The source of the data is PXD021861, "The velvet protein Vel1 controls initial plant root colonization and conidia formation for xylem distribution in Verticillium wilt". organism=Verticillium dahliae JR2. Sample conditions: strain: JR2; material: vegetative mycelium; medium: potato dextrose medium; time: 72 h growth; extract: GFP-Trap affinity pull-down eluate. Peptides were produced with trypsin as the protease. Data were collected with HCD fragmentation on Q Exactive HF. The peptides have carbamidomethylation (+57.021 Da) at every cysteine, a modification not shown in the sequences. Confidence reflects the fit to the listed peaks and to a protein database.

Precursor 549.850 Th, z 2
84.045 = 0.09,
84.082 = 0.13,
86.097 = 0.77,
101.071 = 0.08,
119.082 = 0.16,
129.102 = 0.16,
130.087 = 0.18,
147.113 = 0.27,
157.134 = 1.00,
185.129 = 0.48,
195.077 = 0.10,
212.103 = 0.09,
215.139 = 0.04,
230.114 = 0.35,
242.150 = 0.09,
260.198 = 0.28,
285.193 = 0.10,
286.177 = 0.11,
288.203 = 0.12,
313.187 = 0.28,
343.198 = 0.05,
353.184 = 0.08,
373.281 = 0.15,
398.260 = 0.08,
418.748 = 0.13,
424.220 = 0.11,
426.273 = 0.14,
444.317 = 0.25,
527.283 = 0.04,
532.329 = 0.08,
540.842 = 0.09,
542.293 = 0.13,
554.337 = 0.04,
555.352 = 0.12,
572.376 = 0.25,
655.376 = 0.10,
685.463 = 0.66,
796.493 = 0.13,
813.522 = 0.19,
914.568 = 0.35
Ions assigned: y1 147.113 | y2 260.198 | y3 373.281 | y4 444.317 | y5 572.376 | y6 685.463 | y7 813.522 | y8 914.568 | b2 185.129 | b3 286.177 | b6 655.376 | y1-H2O 129.102 | y1-NH3 130.087 | y5-NH3 555.352 | y7-NH3 796.493 | a2 157.134 | precursor-H2O^2+ 540.842 | internal TQ-H2O 212.103 | internal LT 215.139 | internal TQ 230.114 | internal QL 242.150 | internal LQA 313.187 | internal LTQ 343.198 | internal LQAI 426.273 | immonium Q-NH3 84.045 | immonium K-NH3 84.082 | immonium L/I 86.097 | immonium Q 101.071
Ranked matches:
1) ALTQLQAILK (confidence 0.99)
Modifications: none
Monoisotopic mass: 1097.6808 Da
Explained intensity: 86%
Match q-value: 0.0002
Taxon: Verticillium dahliae
Neutral mass: 1097.685 Da
Order not fixed by the main ion series: A1-L2